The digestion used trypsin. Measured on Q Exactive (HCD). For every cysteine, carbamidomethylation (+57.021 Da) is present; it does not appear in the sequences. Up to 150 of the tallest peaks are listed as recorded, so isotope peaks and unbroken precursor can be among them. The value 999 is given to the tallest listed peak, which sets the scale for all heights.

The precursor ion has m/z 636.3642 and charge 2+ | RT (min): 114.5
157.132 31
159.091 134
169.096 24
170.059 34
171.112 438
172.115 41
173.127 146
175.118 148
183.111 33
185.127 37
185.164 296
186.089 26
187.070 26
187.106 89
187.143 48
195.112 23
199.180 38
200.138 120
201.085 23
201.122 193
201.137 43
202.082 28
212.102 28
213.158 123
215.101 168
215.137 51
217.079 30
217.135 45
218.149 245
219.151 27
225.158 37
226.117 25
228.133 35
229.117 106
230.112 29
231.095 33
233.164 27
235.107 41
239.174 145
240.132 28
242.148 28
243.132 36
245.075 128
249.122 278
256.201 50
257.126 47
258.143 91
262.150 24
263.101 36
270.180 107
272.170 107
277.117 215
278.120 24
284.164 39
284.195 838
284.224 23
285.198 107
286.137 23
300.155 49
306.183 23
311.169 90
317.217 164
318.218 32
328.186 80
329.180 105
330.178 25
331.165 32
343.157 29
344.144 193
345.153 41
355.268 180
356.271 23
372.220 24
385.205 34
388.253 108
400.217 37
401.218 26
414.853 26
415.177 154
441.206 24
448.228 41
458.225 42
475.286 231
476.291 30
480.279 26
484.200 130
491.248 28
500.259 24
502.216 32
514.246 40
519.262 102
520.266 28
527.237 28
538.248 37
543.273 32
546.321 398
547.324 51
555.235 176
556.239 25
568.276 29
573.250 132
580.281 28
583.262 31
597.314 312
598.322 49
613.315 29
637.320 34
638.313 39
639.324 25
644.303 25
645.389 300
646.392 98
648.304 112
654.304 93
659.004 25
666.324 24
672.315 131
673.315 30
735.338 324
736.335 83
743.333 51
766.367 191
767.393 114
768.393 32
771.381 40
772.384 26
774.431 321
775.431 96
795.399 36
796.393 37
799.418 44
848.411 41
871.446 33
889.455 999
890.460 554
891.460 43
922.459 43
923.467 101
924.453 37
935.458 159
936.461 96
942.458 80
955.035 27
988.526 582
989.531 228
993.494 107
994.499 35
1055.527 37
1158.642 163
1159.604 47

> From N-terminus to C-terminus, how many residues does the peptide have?
13 residues.

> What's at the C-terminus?
K, lysine.

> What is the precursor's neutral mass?
From (m/z − 1.00728) × 2 we get 1270.714 Da.

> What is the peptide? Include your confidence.
#1 LGLVDEVASAVAK (confidence 0.99)

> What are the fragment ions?
889.455  y9
284.195  b3
988.526  y10
890.460  y9 isotope
171.112  b2
546.321  y6
774.431  y8
645.389  y7
185.164  int(LV-CO)
218.149  y2
475.286  y5
989.531  y10 isotope
201.122  y2-NH3
344.144  int(VDE)
215.101  int(VD)
317.217  y3
415.177  int(DEVA)
245.075  int(DE)
213.158  int(LV)
200.138  y2-H2O
388.253  y4
285.198  b3 isotope
270.180  int(GLV)
229.117  int(EV)
329.180  int(VASA)
646.392  y7 isotope
775.431  y8 isotope
258.143  int(VAS)
187.106  int(VD-CO)
328.186  int(LVD)
547.324  y6 isotope
256.201  a3
300.155  int(EVA)
891.460  y9 2nd isotope
172.115  b2 isotope
385.205  int(GLVD)
871.446  y9-H2O
318.218  y3 isotope
217.079  int(DE-CO)
476.291  y5 isotope
230.112  int(ASA)
212.102  int(ASA-H2O)
240.132  int(VAS-H2O)
242.148  int(AVA)
219.151  y2 isotope
480.279  b5-H2O

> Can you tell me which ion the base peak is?
m/z 889.455, ion y9, the last 9 residues (DEVASAVAK), charge 1+.

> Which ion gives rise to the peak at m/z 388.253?
Peak m/z 388.253 -> y4: the last 4 residues (AVAK), charge 1+.

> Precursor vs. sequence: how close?
The calculated m/z equals 636.3639; accordingly, the error equals +0.5 ppm.

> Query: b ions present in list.
b2 and b3.